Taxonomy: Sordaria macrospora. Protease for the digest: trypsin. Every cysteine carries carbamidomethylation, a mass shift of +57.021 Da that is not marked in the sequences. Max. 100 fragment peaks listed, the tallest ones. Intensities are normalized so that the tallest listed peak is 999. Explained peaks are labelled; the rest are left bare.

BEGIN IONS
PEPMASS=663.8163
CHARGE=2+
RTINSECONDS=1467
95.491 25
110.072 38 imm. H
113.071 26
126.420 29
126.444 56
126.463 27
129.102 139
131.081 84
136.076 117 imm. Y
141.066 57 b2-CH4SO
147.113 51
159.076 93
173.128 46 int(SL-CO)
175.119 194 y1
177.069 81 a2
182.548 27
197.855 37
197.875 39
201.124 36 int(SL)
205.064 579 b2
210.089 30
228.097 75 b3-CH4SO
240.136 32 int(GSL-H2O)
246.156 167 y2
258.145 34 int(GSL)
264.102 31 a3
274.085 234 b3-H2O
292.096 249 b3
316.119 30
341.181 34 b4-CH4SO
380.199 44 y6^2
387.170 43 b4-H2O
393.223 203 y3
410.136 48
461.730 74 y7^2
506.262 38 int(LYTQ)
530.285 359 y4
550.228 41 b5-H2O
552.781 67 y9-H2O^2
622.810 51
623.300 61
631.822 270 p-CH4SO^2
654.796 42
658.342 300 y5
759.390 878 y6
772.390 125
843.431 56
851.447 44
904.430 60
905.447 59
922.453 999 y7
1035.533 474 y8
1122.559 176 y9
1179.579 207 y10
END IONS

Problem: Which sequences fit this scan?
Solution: M(ox)GSLYTQHFAR
Estimated confidence: 99%
Other possibilities: -

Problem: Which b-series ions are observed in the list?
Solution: b2 and b3.

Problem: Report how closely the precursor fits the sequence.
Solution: The deviation from the calculated m/z of 663.8166 is -0.5 ppm.